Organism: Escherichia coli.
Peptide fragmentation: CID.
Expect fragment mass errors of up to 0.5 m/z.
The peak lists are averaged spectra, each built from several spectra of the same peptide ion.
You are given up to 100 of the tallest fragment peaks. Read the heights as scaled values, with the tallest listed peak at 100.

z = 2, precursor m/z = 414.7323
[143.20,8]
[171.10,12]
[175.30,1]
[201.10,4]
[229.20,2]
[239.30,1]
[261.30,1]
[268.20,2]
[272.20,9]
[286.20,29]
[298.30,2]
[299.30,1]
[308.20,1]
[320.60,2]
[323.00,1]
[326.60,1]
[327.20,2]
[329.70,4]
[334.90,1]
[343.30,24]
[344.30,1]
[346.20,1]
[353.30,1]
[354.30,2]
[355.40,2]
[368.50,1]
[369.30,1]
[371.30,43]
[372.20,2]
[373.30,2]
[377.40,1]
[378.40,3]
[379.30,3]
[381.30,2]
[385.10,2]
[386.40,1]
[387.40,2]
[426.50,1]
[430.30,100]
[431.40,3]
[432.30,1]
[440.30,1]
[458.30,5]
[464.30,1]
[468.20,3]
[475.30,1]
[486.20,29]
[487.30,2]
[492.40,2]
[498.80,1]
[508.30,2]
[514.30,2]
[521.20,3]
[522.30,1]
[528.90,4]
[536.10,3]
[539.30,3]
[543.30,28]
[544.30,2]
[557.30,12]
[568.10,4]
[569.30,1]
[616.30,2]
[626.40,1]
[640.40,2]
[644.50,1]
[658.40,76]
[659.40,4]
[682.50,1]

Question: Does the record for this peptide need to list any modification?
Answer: No modifications to list.

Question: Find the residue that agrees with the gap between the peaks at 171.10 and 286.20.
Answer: The step is 115.10; aspartate (D) has residue mass 115.03 and matches it.

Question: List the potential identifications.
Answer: GIDISAPR
Certainty: confident, 99%

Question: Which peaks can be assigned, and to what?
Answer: {"y4": 430.30, "y6": 658.40, "a4": 371.30, "b3": 286.20, "b5": 486.20, "y5": 543.30, "y3": 343.30, "b6": 557.30, "b2": 171.10, "y2": 272.20, "a2": 143.20, "a5": 458.30, "y6(2+)": 329.70, "y6 13C": 659.40, "y4 13C": 431.40, "b6-18": 539.30, "b5-18": 468.20, "b5 13C": 487.30, "y6-18": 640.40, "b3-18": 268.20, "y5 13C": 544.30}

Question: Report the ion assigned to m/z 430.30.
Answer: At m/z 430.30: y4, corresponding to the last 4 residues (SAPR), charge 1+.

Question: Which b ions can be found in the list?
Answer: b2, b3, b5 and b6.

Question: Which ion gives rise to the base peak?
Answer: m/z 430.30: y4, the last 4 residues (SAPR), charge 1+.

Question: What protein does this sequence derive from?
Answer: Uncharacterized lipoprotein YgeR (ygeR, Q46798), residues 147 to 154.